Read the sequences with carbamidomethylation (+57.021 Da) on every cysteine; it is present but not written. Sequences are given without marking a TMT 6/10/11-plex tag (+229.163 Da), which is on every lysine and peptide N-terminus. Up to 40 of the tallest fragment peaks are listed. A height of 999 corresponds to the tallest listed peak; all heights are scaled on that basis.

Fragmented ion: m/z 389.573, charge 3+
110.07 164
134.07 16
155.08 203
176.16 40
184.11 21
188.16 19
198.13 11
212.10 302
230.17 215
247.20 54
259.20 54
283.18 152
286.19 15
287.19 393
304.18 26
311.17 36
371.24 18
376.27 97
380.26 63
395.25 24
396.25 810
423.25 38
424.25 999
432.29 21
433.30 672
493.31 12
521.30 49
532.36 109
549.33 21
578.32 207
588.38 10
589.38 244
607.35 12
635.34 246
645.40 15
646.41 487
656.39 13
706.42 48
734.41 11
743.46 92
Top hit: GHPGGVGK
Confidence: 99%
PTMs: only the fixed ones; Molecular formula: C46[13C]8H89N13[15N]2O13; Calculated monoisotopic mass: 1165.6973 Da; Explained intensity: 90%; Bond coverage: 7 of 7; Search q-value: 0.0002; Protein's organism: Nematostella vectensis; Precursor neutral mass: 1165.697 Da; Residues whose order the peaks leave open: none
Assignments: 376.27 [y1], 433.30 [y2], 532.36 [y3], 589.38 [y4], 646.41 [y5], 743.46 [y6], 287.19 [b1], 424.25 [b2], 521.30 [b3], 578.32 [b4], 635.34 [b5], 734.41 [b6], 259.20 [a1], 396.25 [a2], 493.31 [a3], 607.35 [a5], 706.42 [a6], 155.08 [int PG], 212.10 [int PGG], 311.17 [int PGGV], 110.07 [imm. H], 230.17 [whole tag]

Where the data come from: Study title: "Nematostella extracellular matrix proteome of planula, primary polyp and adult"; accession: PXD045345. This one is from Nematostella vectensis. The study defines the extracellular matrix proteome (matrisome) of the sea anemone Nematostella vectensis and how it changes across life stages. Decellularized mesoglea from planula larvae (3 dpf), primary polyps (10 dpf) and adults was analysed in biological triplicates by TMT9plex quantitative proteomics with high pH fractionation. The sample: material: decellularized mesoglea (extracellular matrix). Proteolysis: trypsin. Spectra were acquired on Q Exactive.